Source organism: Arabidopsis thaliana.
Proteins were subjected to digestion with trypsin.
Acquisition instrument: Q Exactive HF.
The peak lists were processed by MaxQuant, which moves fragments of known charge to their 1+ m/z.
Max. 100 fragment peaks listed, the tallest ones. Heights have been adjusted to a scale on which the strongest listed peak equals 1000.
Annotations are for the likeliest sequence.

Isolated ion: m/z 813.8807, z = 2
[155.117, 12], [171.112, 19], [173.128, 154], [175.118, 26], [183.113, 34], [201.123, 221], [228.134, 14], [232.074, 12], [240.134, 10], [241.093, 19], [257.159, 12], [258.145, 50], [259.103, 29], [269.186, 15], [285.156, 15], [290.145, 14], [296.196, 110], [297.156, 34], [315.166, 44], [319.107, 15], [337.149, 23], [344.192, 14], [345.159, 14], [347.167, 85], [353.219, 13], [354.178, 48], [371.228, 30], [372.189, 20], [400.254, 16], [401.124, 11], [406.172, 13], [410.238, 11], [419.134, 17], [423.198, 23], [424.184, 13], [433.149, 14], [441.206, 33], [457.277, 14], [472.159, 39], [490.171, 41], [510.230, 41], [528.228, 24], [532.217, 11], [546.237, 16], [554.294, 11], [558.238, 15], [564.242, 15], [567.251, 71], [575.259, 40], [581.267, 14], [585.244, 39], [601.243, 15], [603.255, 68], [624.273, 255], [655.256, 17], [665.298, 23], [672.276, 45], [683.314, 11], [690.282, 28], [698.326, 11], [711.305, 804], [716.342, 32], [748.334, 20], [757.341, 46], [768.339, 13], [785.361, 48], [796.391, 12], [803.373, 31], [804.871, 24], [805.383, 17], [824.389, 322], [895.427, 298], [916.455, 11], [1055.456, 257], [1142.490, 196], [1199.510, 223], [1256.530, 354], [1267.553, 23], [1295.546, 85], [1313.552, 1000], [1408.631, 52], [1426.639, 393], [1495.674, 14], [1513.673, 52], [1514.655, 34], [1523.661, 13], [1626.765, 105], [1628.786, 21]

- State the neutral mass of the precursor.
  Neutral mass: 1625.747 Da; formula: (m/z − 1.00728) × 2.

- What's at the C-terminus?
  Arginine, R.

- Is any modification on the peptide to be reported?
  Yes, the peptide carries carbamidomethylation on C8 and formylation on S16.

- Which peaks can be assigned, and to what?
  {"171.112": "internal IG", "173.128": "a(2)", "175.118": "y(1)", "183.113": "b(2)-18", "201.123": "b(2)", "228.134": "internal IGG", "232.074": "internal C[Carbamidomethyl]A", "240.134": "internal SIG-18", "258.145": "internal SIG", "259.103": "internal GGGS", "285.156": "internal IGGG", "290.145": "y(2)", "296.196": "b(3)-18", "315.166": "internal SIGG", "319.107": "internal SC[Carbamidomethyl]A", "345.159": "internal C[Carbamidomethyl]AI", "347.167": "y(3)", "353.219": "b(4)-18", "371.228": "b(4)", "410.238": "b(5)-18", "510.230": "y(4)", "528.228": "y(10)^2", "554.294": "b(7)-18", "567.251": "y(5)", "624.273": "y(6)", "711.305": "y(7)", "748.334": "y(16)-18^2", "757.341": "y(16)^2", "785.361": "b(9)-18", "803.373": "b(9)", "804.871": "p-18^2", "824.389": "y(8)", "895.427": "y(9)", "916.455": "b(10)", "1055.456": "y(10)", "1142.490": "y(11)", "1199.510": "y(12)", "1256.530": "y(13)", "1295.546": "y(14)-18", "1313.552": "y(14)", "1408.631": "y(15)-18", "1426.639": "y(15)", "1513.673": "y(16)"}

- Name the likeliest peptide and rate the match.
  {"ISIGGGSC[Carbamidomethyl]AISGGYGS[Formyl]R": "90%"}